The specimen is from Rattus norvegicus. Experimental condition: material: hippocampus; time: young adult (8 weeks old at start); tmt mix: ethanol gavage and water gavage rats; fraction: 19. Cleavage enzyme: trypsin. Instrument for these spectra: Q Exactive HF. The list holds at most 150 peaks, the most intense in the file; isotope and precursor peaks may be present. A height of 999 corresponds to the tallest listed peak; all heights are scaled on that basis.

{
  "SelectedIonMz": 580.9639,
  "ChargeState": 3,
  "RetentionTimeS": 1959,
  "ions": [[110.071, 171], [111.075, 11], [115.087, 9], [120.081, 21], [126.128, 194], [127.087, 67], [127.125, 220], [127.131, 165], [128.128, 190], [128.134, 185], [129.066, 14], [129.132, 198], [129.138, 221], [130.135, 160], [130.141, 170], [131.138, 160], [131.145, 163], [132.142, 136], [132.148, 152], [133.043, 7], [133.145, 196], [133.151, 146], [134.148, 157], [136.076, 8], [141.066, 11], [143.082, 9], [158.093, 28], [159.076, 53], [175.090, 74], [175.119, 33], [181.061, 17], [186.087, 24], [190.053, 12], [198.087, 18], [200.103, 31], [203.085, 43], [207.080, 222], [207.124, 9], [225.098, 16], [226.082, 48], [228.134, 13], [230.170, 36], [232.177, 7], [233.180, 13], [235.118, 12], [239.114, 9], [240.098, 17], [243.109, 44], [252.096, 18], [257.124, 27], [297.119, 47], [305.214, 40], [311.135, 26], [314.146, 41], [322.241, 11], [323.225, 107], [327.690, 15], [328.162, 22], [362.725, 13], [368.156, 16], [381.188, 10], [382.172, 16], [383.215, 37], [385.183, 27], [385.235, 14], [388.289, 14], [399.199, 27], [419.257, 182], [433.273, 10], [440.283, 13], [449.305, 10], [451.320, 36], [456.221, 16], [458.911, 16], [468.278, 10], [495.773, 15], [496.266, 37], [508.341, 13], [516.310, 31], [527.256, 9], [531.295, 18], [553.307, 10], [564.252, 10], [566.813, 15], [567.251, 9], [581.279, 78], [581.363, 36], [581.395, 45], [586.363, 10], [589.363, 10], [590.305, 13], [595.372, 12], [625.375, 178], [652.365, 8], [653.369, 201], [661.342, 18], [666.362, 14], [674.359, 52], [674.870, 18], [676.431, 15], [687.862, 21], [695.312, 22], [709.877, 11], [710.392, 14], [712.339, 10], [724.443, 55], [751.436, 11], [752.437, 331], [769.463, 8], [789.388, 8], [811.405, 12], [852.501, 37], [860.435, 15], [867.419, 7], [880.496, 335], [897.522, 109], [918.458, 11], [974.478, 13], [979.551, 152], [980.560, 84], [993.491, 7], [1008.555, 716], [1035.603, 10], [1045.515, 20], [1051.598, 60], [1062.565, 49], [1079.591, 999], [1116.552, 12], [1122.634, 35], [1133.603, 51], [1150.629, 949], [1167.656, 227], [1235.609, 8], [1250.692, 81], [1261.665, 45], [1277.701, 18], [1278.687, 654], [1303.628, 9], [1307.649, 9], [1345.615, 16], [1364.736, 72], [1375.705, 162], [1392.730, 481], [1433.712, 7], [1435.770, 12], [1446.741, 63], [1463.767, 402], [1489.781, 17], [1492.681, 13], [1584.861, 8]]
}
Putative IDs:
  [+304.2071]-NPHVQQAAQNAAMG [almost certain]
Molecular formula: C66[13C]7H118N22[15N]2O23S | Theoretical neutral mass: 1739.8698 Da | Error: +0.0 ppm | Explained intensity: 84% | Backbone bonds with an ion: 12 of 13 | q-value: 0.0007 | From protein: Secretory carrier-associated membrane protein 5 (Scamp5, Q9JKE3) | Precursor neutral mass: 1739.870 Da | Peptide ends: one end was not made by the enzyme | Order not fixed by the main ion series: M13-G14
Marked peaks:
imm(H): 110.071
imm(H) isotope: 111.075
internal AA-28: 115.087
reporter: 126.128
reporter: 127.125
reporter: 127.131
reporter: 128.128
reporter: 128.134
reporter: 129.132
reporter: 129.138
reporter: 130.135
reporter: 130.141
reporter: 131.138
reporter: 131.145
reporter: 132.142
reporter: 132.148
reporter: 133.145
reporter: 133.151
reporter: 134.148
internal AA: 143.082
internal NA-28: 158.093
internal AM-28: 175.090
internal NA: 186.087
internal QA: 200.103
internal AM: 203.085
y2: 207.080
internal PH-28: 207.124
internal VQ: 228.134
internal PH: 235.118
internal QN: 243.109
internal QQ: 257.124
whole tag: 305.214
internal AQN: 314.146
internal QQA: 328.162
internal AAQN: 385.183
internal QQAA: 399.199
b1: 419.257
b6-18^2+: 495.773
b6-17^2+: 496.266
b2: 516.310
b7-18^2+: 531.295
b8-18^2+: 566.813
internal PHVQQ: 590.305
a3: 625.375
b3: 653.369
internal PHVQQA: 661.342
b10-18^2+: 687.862
a4: 724.443
b4: 752.437
a5: 852.501
b5: 880.496
a6: 980.560
b6: 1008.555
a7: 1051.598
b7-17: 1062.565
b7: 1079.591
a8: 1122.634
b8-17: 1133.603
b8: 1150.629
a9: 1250.692
b9-17: 1261.665
b9: 1278.687
a10: 1364.736
b10-17: 1375.705
b10: 1392.730
a11: 1435.770
b11-17: 1446.741
b11: 1463.767